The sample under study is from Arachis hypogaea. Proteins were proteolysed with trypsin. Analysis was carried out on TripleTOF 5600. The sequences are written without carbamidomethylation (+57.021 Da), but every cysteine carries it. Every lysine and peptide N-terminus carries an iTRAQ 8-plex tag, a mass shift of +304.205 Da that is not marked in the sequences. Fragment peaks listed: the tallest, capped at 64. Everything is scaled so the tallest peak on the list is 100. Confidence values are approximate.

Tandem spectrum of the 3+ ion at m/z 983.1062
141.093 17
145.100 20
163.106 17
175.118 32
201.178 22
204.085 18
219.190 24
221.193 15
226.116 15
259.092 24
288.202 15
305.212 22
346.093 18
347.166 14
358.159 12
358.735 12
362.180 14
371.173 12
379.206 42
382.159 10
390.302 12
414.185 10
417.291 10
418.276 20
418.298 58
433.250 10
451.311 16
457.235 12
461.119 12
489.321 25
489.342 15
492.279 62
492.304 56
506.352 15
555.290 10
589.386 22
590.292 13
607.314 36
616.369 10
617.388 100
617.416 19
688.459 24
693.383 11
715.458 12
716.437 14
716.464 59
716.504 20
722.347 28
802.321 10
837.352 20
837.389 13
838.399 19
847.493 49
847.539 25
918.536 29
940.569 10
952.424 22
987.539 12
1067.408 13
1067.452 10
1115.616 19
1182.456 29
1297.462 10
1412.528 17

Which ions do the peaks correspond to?
175.118 y1
379.206 y3
607.314 y5
722.347 y6
837.389 y7
1067.408 y9
1182.456 y10
1297.462 y11
1412.528 y12
418.298 b1
489.342 b2
617.388 b3
716.464 b4
847.493 b5
918.536 b6
362.180 y3-NH3
590.292 y5-NH3
1115.616 b8-H2O
390.302 a1
589.386 a3
688.459 a4
305.212 intact tag

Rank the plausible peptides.
1) LAQVMASQTADDDDDDDDDDLGFR (confidence 99%)

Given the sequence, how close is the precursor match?
The theoretical value, m/z 983.0945, yields a relative error of +11.9 ppm.

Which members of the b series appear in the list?
b1, b2, b3, b4, b5 and b6.